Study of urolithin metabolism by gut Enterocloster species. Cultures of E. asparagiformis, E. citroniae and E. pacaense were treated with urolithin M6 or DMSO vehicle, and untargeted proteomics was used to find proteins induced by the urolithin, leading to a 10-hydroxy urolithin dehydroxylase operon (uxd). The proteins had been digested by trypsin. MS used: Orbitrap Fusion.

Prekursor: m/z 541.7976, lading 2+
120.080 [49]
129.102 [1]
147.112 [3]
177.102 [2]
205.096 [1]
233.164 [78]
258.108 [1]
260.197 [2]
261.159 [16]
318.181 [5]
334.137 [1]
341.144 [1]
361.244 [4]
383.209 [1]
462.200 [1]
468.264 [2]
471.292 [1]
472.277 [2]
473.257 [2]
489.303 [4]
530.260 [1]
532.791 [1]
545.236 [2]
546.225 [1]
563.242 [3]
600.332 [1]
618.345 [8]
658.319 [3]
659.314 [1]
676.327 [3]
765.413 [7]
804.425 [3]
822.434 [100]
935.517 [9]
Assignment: FLGFEQTLK
Confidence: near certain, 99%
PTMs: none
Monoisotopic mass: 1081.5808 Da
Error: -0.1 ppm
Matched intensity: 95%
Bond coverage: 8 of 8
Annotated peaks: 120.080 imm(F), 129.102 y1-H2O+, 147.112 y1+, 177.102 GF-CO internal, 205.096 GF internal, 233.164 a2+, 258.108 EQ internal, 260.197 y2+, 261.159 b2+, 318.181 b3+, 334.137 GFE internal, 361.244 y3+, 383.209 y6++, 462.200 GFEQ internal, 468.264 y8++, 471.292 y4-H2O+, 472.277 y4-NH3+, 489.303 y4+, 532.791 prec-H2O++, 600.332 y5-H2O+, 618.345 y5+, 765.413 y6+, 804.425 y7-H2O+, 822.434 y7+, 935.517 y8+